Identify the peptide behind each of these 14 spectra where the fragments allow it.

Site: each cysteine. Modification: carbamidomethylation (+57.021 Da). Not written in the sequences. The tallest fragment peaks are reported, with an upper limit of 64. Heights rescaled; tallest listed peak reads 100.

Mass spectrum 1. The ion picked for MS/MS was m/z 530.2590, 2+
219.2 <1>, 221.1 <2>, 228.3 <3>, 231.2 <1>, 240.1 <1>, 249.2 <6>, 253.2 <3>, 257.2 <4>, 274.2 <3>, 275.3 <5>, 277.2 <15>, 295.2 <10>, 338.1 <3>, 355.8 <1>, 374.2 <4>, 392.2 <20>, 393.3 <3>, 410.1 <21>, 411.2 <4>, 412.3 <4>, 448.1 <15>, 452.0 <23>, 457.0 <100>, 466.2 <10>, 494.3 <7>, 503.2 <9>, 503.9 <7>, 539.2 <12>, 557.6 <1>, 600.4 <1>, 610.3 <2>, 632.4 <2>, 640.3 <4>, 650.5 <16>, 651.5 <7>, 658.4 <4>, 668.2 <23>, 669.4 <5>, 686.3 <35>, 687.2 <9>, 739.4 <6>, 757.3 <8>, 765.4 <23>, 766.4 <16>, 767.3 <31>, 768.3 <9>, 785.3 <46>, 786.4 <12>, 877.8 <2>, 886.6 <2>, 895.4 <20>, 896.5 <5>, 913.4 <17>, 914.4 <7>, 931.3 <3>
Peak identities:
- y2-H2O, 257.2
- y2, 275.3
- b2-H2O, 277.2
- b2, 295.2
- b3-H2O, 392.2
- b3-H2O isotope, 393.3
- b3, 410.1
- b3 isotope, 411.2
- y7++, 452.0
- b4, 539.2
- y5-H2O, 632.4
- y5, 650.5
- y5 isotope, 651.5
- b5-H2O, 668.2
- b5, 686.3
- b5 isotope, 687.2
- a6, 757.3
- y6, 765.4
- b6-H2O, 767.3
- b6-H2O isotope, 768.3
- b6, 785.3
- b6 isotope, 786.4
- b7-H2O, 895.4
- b7, 913.4
- b7 isotope, 914.4
Match: [Formyl]-EHDEFVKK, highly likely, 90%
PTMs: formylation on the N-terminus | Calculated monoisotopic mass: 1058.5033 Da | Order taken from the database: none

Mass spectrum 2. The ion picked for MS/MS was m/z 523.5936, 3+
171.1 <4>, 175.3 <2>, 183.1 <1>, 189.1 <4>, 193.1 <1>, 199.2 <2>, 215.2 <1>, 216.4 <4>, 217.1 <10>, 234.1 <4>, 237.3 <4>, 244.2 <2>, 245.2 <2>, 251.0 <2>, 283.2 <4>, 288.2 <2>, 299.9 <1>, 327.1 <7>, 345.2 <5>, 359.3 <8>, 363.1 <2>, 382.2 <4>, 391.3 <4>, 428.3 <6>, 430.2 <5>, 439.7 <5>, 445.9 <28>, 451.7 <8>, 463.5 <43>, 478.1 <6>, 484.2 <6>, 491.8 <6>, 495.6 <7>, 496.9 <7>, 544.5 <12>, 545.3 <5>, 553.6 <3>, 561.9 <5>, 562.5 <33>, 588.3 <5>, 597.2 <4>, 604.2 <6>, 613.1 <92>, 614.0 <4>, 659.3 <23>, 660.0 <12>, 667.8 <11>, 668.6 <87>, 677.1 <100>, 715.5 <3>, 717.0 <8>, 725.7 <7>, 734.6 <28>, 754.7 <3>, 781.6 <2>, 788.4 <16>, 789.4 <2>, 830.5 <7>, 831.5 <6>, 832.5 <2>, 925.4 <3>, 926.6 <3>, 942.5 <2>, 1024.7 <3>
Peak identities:
- a2, 189.1
- b2, 217.1
- y2, 288.2
- b3-H2O, 327.1
- b3, 345.2
- y3, 359.3
- b7++, 391.3
- b4-H2O, 428.3
- y4, 430.2
- y12+++, 451.7
- y8++, 463.5
- y5, 544.5
- y10++, 562.5
- y11++, 613.1
- y6, 659.3
- y12-H2O++, 667.8
- y12++, 677.1
- y13++, 734.6
- y7, 788.4
- y7 isotope, 789.4
- y8, 925.4
- y9, 1024.7
Match: TN[Deamidated]QTVVHEDNAAIR, more likely than not, 70%; else TNQ[Deamidated]TVVHEDNAAIR, less likely, 30%
Same sequence; the site is what is uncertain.

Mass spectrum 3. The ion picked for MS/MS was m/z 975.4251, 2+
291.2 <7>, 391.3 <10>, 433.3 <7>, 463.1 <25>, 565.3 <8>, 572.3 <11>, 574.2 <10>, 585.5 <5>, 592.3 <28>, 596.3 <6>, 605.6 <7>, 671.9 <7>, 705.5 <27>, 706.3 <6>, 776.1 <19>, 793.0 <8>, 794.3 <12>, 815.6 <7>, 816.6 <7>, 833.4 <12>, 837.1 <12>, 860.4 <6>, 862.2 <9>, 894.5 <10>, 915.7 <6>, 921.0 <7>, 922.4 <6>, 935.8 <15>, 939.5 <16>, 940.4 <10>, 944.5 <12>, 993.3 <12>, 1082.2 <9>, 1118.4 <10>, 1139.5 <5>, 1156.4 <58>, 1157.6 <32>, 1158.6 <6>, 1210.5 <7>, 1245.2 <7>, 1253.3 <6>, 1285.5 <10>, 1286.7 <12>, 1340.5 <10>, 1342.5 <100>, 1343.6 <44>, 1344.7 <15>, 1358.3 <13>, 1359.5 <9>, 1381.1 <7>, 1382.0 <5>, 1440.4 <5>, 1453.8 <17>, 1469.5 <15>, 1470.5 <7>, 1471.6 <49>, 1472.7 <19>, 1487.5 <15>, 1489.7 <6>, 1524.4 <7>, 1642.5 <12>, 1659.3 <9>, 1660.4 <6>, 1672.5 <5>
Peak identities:
- y3, 291.2
- y5, 463.1
- y6-H2O, 574.2
- y6, 592.3
- y12++, 671.9
- y7, 705.5
- b7-H2O, 776.1
- y14++, 793.0
- b7, 794.3
- y8, 833.4
- y9, 993.3
- y10-NH3, 1139.5
- y10, 1156.4
- y10 isotope, 1157.6
- y11, 1285.5
- b11-H2O, 1340.5
- y12, 1342.5
- y12 isotope, 1343.6
- b12-H2O, 1469.5
- y13, 1471.6
- y13 isotope, 1472.7
- b12, 1487.5
- b14-NH3, 1642.5
Match: YN[Deamidated]SIEGEYCQIETASGK, highly likely, 85%
PTMs: deamidation on N2 | Calculated monoisotopic mass: 1948.8360 Da | Order taken from the database: Y1-S3, T13-A14, S15-K17

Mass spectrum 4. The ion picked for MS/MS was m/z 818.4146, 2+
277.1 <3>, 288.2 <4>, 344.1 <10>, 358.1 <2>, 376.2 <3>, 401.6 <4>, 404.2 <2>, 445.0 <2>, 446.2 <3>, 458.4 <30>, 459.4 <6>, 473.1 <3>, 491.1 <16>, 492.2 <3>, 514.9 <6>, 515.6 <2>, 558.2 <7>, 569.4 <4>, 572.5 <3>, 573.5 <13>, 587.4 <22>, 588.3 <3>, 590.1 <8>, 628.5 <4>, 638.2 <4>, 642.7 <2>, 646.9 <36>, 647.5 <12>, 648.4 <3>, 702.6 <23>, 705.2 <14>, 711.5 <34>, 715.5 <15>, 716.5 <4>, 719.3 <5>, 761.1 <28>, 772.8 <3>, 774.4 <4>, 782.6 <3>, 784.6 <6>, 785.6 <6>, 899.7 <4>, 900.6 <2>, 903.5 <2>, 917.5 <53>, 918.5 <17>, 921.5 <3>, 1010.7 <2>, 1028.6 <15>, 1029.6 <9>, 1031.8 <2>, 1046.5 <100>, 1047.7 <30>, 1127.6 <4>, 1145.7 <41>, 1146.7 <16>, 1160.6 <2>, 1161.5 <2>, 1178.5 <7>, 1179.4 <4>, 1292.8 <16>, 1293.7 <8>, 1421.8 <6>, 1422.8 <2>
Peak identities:
- y2, 288.2
- b3, 344.1
- y4, 458.4
- b4-H2O, 473.1
- b4, 491.1
- b4 isotope, 492.2
- y5-H2O, 569.4
- y10++, 573.5
- y5, 587.4
- y5 isotope, 588.3
- b5, 590.1
- y11++, 646.9
- y12-H2O++, 702.6
- y12++, 711.5
- y6, 715.5
- y6 isotope, 716.5
- b6, 719.3
- y13++, 761.1
- y7-H2O, 784.6
- y7-NH3, 785.6
- b8-H2O, 903.5
- y8, 917.5
- y8 isotope, 918.5
- b8, 921.5
- y9-H2O, 1028.6
- y9-H2O isotope, 1029.6
- y9, 1046.5
- y9 isotope, 1047.7
- y10-H2O, 1127.6
- y10, 1145.7
- y10 isotope, 1146.7
- b10-H2O, 1160.6
- b10, 1178.5
- b10 isotope, 1179.4
- y11, 1292.8
- y11 isotope, 1293.7
- y12, 1421.8
- y12 isotope, 1422.8
Match: DVEFVEDSKQ[Deamidated]GIIR, almost certain, 99%
PTMs: deamidation on Q10 | Calculated monoisotopic mass: 1634.8152 Da | Order taken from the database: D7-S8, G11-I12, I13-R14

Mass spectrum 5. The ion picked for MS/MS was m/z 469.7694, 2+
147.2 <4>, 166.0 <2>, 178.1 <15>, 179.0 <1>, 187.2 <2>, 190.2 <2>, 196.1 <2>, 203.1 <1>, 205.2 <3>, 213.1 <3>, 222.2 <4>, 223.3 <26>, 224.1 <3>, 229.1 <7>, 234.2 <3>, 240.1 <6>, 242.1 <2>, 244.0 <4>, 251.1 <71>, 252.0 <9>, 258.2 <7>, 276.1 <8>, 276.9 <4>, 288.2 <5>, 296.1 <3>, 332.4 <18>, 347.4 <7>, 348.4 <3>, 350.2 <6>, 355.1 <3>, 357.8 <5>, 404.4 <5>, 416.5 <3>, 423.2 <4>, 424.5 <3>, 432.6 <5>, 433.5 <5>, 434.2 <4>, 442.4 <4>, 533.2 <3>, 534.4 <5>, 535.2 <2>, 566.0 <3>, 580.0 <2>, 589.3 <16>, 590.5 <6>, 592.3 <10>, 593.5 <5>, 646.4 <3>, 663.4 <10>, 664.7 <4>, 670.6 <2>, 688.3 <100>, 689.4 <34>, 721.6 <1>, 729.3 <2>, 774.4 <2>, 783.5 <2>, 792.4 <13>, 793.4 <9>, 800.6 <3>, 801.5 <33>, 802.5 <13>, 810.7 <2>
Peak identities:
- y1, 147.2
- a2, 223.3
- b2, 251.1
- y2-H2O, 258.2
- y2, 276.1
- b6++ or b3-H2O, 332.4
- b3, 350.2
- y5, 589.3
- y5 isotope, 590.5
- b5, 592.3
- b5 isotope, 593.5
- b6-NH3, 646.4
- b6, 663.4
- y6, 688.3
- y6 isotope, 689.4
- y7-H2O, 783.5
- b7, 792.4
- y7, 801.5
- y7 isotope, 802.5
Match: HLVQ[Deamidated]LAEK, almost certain, 99%
PTMs: deamidation on Q4 | Calculated monoisotopic mass: 937.5233 Da | Order taken from the database: Q4-L5

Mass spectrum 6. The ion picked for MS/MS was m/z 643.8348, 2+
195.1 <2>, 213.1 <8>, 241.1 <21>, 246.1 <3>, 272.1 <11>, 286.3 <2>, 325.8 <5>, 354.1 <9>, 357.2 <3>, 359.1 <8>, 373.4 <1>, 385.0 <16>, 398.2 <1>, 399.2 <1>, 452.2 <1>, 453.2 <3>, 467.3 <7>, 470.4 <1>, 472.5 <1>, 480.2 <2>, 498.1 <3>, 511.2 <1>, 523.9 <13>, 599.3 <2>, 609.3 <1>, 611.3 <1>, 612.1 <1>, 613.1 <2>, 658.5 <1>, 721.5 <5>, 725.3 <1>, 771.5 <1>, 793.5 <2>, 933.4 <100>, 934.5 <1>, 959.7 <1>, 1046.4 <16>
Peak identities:
- a2, 213.1
- b2, 241.1
- b3, 354.1
- y8++, 467.3
- y4, 511.2
- y9++, 523.9
- y6, 721.5
- y8, 933.4
- y8 isotope, 934.5
- y9, 1046.4
Match: [Delta:H(2)C(2)]-DVLPDPIYNSK, less likely, 30%

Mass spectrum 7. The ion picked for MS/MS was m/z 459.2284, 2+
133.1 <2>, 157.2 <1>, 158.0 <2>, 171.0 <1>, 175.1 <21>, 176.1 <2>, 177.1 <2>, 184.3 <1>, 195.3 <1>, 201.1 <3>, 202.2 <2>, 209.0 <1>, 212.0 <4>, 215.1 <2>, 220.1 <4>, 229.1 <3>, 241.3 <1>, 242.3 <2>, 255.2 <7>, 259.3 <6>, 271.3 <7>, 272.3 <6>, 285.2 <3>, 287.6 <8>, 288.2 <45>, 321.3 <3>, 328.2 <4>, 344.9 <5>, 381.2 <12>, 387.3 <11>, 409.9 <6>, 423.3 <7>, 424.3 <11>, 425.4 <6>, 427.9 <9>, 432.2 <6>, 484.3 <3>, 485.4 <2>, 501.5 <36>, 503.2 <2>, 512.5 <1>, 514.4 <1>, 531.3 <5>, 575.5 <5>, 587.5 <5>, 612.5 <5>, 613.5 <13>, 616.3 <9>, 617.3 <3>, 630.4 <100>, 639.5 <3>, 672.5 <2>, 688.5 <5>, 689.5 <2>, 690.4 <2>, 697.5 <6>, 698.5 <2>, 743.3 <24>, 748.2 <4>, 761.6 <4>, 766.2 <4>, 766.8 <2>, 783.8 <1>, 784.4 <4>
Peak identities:
- y1-NH3, 158.0
- y1, 175.1
- y2, 288.2
- y6++, 381.2
- y3, 387.3
- y4-NH3, 484.3
- y4, 501.5
- b5, 531.3
- y5-NH3 or b6-NH3, 613.5
- y5, 630.4
- b7, 743.3
Match: [Formyl]-AGMENVLR, highly likely, 90%
PTMs: formylation on the N-terminus | Calculated monoisotopic mass: 916.4437 Da | Order taken from the database: A1-G2

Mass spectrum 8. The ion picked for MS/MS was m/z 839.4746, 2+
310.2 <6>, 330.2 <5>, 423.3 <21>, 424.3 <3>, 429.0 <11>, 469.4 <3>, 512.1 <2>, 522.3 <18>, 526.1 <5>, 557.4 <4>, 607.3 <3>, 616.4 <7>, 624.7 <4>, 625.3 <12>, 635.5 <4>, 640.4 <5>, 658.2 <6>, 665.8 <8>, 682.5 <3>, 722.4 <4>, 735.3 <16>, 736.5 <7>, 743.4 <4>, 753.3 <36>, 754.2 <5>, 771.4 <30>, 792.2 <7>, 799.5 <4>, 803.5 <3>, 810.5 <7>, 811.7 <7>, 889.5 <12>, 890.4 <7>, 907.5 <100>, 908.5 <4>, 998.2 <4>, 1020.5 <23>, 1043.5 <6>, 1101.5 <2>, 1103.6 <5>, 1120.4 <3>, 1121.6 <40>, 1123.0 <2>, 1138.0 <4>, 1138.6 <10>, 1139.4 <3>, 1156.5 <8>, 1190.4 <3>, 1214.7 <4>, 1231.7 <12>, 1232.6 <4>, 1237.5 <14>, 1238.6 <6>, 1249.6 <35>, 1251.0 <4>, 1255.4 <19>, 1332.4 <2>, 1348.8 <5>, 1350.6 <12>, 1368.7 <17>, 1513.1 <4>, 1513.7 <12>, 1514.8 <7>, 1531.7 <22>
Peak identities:
- y2, 310.2
- b3, 330.2
- y3, 423.3
- y3 isotope, 424.3
- b4, 429.0
- y4, 522.3
- y11++, 625.3
- b6-H2O, 640.4
- b6, 658.2
- y12-H2O++, 665.8
- a7, 743.4
- b7-H2O, 753.3
- b7-H2O isotope, 754.2
- b7, 771.4
- b8-H2O, 810.5
- y8-H2O, 889.5
- y8, 907.5
- y8 isotope, 908.5
- y9, 1020.5
- b10, 1043.5
- y10-H2O, 1103.6
- y10, 1121.6
- b11-H2O, 1138.6
- b11, 1156.5
- y11-H2O, 1231.7
- b12-H2O, 1237.5
- y11, 1249.6
- y12, 1348.8
- b13-H2O, 1350.6
- b13, 1368.7
- b14-H2O, 1513.7
- b14, 1531.7
Match: SQ[Deamidated]LVQTIGNTIVLYK, highly likely, 95%
PTMs: deamidation on Q2 | Calculated monoisotopic mass: 1676.9349 Da | Order taken from the database: S1-L3, G8-T10

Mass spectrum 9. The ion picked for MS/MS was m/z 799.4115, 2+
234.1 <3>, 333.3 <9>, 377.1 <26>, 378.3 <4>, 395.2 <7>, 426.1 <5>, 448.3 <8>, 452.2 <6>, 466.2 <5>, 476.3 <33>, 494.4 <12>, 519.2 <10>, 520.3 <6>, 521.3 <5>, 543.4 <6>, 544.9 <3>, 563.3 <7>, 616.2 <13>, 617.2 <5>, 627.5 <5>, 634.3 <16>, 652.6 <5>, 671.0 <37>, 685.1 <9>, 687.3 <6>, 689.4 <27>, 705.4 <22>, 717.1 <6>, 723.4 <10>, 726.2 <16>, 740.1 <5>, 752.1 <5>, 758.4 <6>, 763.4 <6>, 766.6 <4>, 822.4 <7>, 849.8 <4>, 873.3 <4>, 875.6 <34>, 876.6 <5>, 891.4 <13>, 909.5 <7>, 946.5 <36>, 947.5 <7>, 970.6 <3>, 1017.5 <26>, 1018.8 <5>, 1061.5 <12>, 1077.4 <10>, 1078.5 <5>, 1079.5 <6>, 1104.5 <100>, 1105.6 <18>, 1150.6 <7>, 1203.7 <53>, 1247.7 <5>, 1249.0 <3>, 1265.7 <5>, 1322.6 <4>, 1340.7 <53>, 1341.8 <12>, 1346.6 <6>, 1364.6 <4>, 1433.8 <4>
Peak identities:
- y2, 234.1
- y3, 333.3
- b3-H2O, 377.1
- b3, 395.2
- y4, 448.3
- a4, 466.2
- b4-H2O, 476.3
- b4, 494.4
- y5, 519.2
- b5-H2O, 563.3
- b6-H2O, 634.3
- y14++, 671.0
- y7, 689.4
- b7-H2O, 705.4
- b7, 723.4
- y15-H2O++ or b15++, 726.2
- y8-H2O, 758.4
- b8, 822.4
- y9, 875.6
- y9 isotope, 876.6
- b9-H2O, 891.4
- b9, 909.5
- y10, 946.5
- y10 isotope, 947.5
- y11, 1017.5
- b11-H2O, 1061.5
- b11, 1079.5
- y12, 1104.5
- y12 isotope, 1105.6
- b12, 1150.6
- y13, 1203.7
- b13-H2O, 1247.7
- b13, 1265.7
- y14, 1340.7
- y14 isotope, 1341.8
- b14-H2O, 1346.6
- b14, 1364.6
- b15-H2O, 1433.8
Match: [Acetyl]-SQHVSAAVSGIADVSK, about even, 60%

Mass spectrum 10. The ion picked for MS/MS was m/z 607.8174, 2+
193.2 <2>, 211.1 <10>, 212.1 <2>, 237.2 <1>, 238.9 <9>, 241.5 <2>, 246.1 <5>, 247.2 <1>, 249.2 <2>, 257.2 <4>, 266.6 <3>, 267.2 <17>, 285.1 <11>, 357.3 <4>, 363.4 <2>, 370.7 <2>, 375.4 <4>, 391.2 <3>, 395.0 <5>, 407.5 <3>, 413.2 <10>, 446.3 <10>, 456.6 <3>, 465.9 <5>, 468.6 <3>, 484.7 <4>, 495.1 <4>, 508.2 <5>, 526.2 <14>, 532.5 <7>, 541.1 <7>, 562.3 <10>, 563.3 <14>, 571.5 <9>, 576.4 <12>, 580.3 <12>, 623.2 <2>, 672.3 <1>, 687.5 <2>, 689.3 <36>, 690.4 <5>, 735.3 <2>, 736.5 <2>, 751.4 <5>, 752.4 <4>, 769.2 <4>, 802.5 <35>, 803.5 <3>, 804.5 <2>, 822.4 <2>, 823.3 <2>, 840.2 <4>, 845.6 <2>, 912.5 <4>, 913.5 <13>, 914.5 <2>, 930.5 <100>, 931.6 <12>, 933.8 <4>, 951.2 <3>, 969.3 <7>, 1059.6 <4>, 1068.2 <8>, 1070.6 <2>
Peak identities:
- y2, 246.1
- a2, 257.2
- b2-H2O, 267.2
- b2, 285.1
- y3-H2O, 357.3
- b3, 413.2
- y4, 446.3
- y8++, 465.9
- b4-H2O, 508.2
- b4, 526.2
- b5-NH3, 623.2
- y6, 689.3
- y6 isotope, 690.4
- b6-H2O, 751.4
- b6, 769.2
- y7, 802.5
- y7 isotope, 803.5
- b7-H2O, 822.4
- b7-NH3, 823.3
- y8-H2O, 912.5
- y8-NH3, 913.5
- y8-NH3 isotope, 914.5
- y8, 930.5
- y8 isotope, 931.6
- b8, 969.3
- y9, 1059.6
Match: [Acetyl]-LEQLNEAEVK, about even, 60%

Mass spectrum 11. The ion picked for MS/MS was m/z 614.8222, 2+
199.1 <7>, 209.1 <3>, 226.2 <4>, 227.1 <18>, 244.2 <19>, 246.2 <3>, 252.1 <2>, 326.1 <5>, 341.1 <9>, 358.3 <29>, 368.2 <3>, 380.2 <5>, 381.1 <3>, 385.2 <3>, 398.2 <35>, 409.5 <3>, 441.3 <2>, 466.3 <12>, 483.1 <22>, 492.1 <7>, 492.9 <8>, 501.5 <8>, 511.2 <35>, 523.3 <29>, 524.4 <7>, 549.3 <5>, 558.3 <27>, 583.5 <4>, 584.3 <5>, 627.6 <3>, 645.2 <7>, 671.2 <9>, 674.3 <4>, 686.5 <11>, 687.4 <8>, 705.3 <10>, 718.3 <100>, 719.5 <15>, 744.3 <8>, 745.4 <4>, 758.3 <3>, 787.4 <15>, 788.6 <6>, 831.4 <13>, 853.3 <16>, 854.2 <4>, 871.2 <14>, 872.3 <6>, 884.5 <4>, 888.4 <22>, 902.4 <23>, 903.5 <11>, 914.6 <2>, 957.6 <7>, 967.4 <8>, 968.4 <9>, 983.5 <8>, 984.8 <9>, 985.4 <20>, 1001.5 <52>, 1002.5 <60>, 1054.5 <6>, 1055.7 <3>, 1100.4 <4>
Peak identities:
- a2, 199.1
- b2-H2O, 209.1
- b2, 227.1
- y2, 244.2
- b3, 341.1
- y3, 358.3
- b4-H2O, 380.2
- b4, 398.2
- y9-H2O++, 492.9
- b5, 511.2
- y5, 558.3
- b6, 671.2
- y6, 718.3
- y6 isotope, 719.5
- b7, 758.3
- y7, 831.4
- b8-H2O, 853.3
- b8-H2O isotope, 854.2
- y8, 888.4
- b9-H2O, 967.4
- b9-NH3, 968.4
- b9, 985.4
- y9, 1002.5
- a10, 1054.5
Match: [Delta:H(2)C(2)]-LSNGICSLNPK, highly likely, 85%
PTMs: an acetaldehyde adduct on the N-terminus | Calculated monoisotopic mass: 1227.6282 Da | Order taken from the database: L1-S2, P10-K11

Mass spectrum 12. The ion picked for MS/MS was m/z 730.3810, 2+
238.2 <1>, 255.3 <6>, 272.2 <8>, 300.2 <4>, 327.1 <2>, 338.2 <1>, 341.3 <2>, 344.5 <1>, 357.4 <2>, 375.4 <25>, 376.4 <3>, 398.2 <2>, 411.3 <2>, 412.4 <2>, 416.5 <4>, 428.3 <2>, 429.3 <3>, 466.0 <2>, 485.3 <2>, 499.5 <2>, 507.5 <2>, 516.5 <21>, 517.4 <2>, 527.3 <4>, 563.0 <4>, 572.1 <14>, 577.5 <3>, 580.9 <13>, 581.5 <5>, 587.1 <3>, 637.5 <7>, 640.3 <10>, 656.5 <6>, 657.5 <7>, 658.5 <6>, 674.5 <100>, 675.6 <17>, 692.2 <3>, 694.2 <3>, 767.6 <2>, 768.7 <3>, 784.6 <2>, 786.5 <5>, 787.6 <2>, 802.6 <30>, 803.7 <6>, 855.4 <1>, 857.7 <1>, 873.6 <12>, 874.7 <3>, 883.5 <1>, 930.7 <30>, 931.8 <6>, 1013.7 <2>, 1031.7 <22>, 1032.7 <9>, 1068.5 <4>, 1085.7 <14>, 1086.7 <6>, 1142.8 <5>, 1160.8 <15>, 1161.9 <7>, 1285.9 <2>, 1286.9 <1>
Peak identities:
- a2, 272.2
- b2, 300.2
- y3, 375.4
- y3 isotope, 376.4
- b3-H2O, 411.3
- b3-NH3, 412.4
- b3, 429.3
- y10++, 516.5
- y11-H2O++, 572.1
- y5, 577.5
- y11++, 580.9
- y12++, 637.5
- y6-H2O, 656.5
- y6-NH3, 657.5
- b6, 658.5
- y6, 674.5
- y6 isotope, 675.6
- y7-H2O, 784.6
- b7, 786.5
- b7 isotope, 787.6
- y7, 802.6
- y7 isotope, 803.7
- y8, 873.6
- y8 isotope, 874.7
- y9, 930.7
- y9 isotope, 931.8
- y10-H2O, 1013.7
- y10, 1031.7
- y10 isotope, 1032.7
- b10, 1085.7
- b10 isotope, 1086.7
- y11-H2O, 1142.8
- y11, 1160.8
- y11 isotope, 1161.9
- b12, 1285.9
- b12 isotope, 1286.9
Match: WLQ[Deamidated]TGAKPSDTVR, almost certain, 99%
PTMs: deamidation on Q3 | Calculated monoisotopic mass: 1458.7467 Da | Order taken from the database: S9-D10, T11-V12

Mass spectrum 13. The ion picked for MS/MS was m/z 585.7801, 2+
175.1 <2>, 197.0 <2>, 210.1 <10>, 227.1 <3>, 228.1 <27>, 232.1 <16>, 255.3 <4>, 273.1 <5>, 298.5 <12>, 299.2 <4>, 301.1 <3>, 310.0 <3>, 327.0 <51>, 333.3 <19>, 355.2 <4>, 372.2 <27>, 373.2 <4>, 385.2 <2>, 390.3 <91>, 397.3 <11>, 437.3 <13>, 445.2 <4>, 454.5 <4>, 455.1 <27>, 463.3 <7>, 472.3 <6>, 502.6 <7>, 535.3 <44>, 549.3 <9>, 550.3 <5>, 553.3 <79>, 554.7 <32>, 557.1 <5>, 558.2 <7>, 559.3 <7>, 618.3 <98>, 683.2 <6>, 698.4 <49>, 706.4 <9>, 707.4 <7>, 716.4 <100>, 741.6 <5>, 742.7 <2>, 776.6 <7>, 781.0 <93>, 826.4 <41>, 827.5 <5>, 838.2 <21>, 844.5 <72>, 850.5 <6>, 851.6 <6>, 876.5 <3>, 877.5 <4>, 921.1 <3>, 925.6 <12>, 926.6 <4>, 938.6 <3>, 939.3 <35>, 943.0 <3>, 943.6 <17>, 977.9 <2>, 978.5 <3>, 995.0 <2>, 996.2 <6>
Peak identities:
- y1, 175.1
- b2-H2O, 210.1
- b2, 228.1
- y2, 232.1
- a3, 299.2
- b3-NH3, 310.0
- b3, 327.0
- y3, 333.3
- y4-H2O, 372.2
- y4, 390.3
- b4-H2O, 437.3
- b4, 455.1
- y8++, 472.3
- y5, 553.3
- b5, 618.3
- y6, 716.4
- b7, 838.2
- y7, 844.5
- y8-H2O, 925.6
- y8-H2O isotope, 926.6
- b8, 939.3
- y8, 943.6
- b9-H2O, 978.5
Match: [Formyl]-AQVQYYGTGR, highly likely, 90%
PTMs: formylation on the N-terminus | Calculated monoisotopic mass: 1169.5465 Da | Order taken from the database: A1-Q2

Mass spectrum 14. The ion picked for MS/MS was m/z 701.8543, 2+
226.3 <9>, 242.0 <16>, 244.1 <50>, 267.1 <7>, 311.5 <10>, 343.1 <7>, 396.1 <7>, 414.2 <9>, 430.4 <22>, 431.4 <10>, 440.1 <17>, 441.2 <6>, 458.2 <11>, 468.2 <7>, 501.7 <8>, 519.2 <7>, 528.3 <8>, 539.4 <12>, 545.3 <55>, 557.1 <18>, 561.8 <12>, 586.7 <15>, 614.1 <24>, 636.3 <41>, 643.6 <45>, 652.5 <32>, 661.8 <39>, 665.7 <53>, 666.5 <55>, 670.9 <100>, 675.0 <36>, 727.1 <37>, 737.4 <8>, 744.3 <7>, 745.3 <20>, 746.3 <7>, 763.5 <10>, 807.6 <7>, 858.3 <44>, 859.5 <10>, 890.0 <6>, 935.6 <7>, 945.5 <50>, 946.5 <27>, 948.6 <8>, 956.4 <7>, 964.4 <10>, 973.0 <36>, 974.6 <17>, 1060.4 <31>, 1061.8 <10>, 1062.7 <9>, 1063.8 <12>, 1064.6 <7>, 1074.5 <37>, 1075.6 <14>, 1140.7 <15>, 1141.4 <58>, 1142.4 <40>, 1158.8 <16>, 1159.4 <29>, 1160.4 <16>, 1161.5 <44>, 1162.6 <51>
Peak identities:
- b2, 242.0
- y2, 244.1
- y3, 343.1
- b4-H2O, 440.1
- b4, 458.2
- y5, 545.3
- b7, 745.3
- b7 isotope, 746.3
- y8 or b8, 858.3
- y9, 945.5
- y9 isotope, 946.5
- b9-NH3, 956.4
- b10, 1060.4
- y10, 1074.5
- y10 isotope, 1075.6
- b11, 1159.4
- b11 isotope, 1160.4
- y11, 1161.5
Match: [Delta:H(2)C(2)]-NTSESSLLDSVPK, more likely than not, 80%

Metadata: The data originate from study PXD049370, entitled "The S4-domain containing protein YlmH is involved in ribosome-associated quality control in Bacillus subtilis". The sample was obtained from Bacillus subtilis subsp. subtilis str. 168. Digestion of the proteins employed trypsin. The spectra were recorded on Q Exactive Plus. Expect fragment mass errors of up to 0.5 m/z.